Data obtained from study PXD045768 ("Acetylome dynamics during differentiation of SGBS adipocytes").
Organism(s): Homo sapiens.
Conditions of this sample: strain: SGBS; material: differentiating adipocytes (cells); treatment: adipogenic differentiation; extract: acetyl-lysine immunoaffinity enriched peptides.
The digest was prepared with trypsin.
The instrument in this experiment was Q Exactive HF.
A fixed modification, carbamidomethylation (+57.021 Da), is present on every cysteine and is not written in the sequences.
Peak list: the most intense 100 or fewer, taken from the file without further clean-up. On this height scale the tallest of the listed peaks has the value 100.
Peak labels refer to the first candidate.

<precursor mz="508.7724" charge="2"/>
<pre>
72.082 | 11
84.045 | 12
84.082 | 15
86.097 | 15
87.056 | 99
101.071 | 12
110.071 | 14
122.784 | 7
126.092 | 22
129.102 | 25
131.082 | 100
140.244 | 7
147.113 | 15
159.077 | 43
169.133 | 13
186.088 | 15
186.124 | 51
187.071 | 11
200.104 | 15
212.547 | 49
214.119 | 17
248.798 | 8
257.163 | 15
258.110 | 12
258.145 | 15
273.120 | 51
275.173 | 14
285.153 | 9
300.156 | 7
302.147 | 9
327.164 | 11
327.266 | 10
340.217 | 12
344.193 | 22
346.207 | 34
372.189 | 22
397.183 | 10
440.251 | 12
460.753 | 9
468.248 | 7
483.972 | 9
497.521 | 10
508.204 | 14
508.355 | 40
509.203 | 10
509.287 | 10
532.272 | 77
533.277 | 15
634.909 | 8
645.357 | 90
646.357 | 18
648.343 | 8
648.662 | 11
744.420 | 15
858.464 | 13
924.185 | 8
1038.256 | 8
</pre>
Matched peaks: 147.113 -> y1, 275.173 -> y2, 346.207 -> y3, 532.272 -> y5, 645.357 -> y6, 744.420 -> y7, 858.464 -> y8, 159.077 -> b2, 273.120 -> b3, 372.189 -> b4, 129.102 -> y1-H2O, 257.163 -> y2-H2O, 258.145 -> y2-NH3, 468.248 -> b5-NH3, 131.082 -> a2, 344.193 -> a4, 186.088 -> AN internal, 186.124 -> NV-CO internal, 187.071 -> GE internal, 200.104 -> AQ internal, 214.119 -> NV internal, 258.110 -> GEA internal, 300.156 -> LGE internal, 72.082 -> imm(V), 84.045 -> imm(E-H2O), 84.082 -> imm(K-NH3), 86.097 -> imm(L/I), 87.056 -> imm(N), 101.071 -> imm(Q), 533.277 -> y5 13C, 646.357 -> y6 13C
Best match: SANVLGEAQK, probability 99%
Molecular formula: C42H73N13O16
Theoretical neutral mass: 1015.5298 Da
Error: +0.4 ppm
Explained intensity: 72%
Bond coverage: 7 of 9
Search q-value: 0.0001
Protein match: Immunoglobulin G-binding protein A (spa, P38507)
Position in protein: 75-84
Protein's organism: Staphylococcus aureus
Precursor neutral mass: 1015.530 Da
Cleavage: one end was not made by the enzyme
Order taken from the database: S1-A2, G6-E7